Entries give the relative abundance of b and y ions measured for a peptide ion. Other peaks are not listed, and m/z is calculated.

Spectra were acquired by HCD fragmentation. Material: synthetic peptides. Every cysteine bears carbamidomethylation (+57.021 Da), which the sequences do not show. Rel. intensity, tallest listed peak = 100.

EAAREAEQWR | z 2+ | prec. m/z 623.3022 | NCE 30
175.119:70 = y1;201.087:9 = b2;361.198:10 = y2;428.225:12 = b4;
489.257:47 = y3;523.262:13 = y8^2;557.268:14 = b5;558.781:100 = y9^2;
618.299:15 = y4;628.305:13 = b6;689.337:30 = y5;757.348:55 = b7;
818.379:32 = y6;885.406:33 = b8;1071.485:30 = b9

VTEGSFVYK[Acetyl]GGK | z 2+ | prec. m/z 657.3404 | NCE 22
147.113:5 = y1;201.123:94 = b2;204.134:7 = y2;261.156:47 = y3;
330.166:12 = b3;387.187:14 = b4;420.734:1 = y7^2;431.261:29 = y4;
464.250:2 = y8^2;474.219:17 = b5;492.761:2 = y9^2;557.282:73 = y10^2;
594.325:94 = y5;607.806:84 = y11^2;621.288:17 = b6;693.393:57 = y6;
720.356:17 = b7;840.461:55 = y7;883.420:4 = b8;927.493:30 = y8;
984.515:89 = y9;1053.525:10 = b9;1110.547:2 = b10;1113.557:100 = y10;
1167.568:2 = b11;1214.605:15 = y11

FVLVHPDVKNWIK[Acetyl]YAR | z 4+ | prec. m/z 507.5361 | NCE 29
175.119:6 = y1;246.156:3 = y2;247.144:22 = b2;290.166:2 = y4^2;
346.708:1 = y5^2;360.228:3 = b3;409.219:18 = y3;439.748:4 = y6^2;
477.930:13 = y11^3;496.769:2 = y7^2;523.616:62 = y12^3;556.639:9 = y13^3;
560.817:6 = y8^2;579.325:55 = y4;594.333:65 = y14^3;594.663:70 = b14^3;
596.355:2 = b5;610.351:20 = y9^2;627.356:29 = y15^3;667.864:6 = y10^2;
668.364:5 = b11^2;692.409:21 = y5;693.408:9 = b6;716.391:100 = y11^2;
784.920:16 = y12^2;834.454:5 = y13^2;878.488:12 = y6;992.531:13 = y7;
1120.626:2 = y8;1334.722:1 = y10

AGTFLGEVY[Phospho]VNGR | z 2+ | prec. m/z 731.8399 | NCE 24
175.119:2 = y1;230.114:3 = b3;232.140:3 = y2;377.182:8 = b4;
445.252:8 = y4;490.266:20 = b5;543.753:7 = y9^2;617.287:12 = y10^2;
667.811:3 = y11^2;676.330:7 = b7;688.281:19 = y5;775.398:4 = b8;
787.350:24 = y6;916.392:10 = y7;973.414:100 = y8;1086.498:24 = y9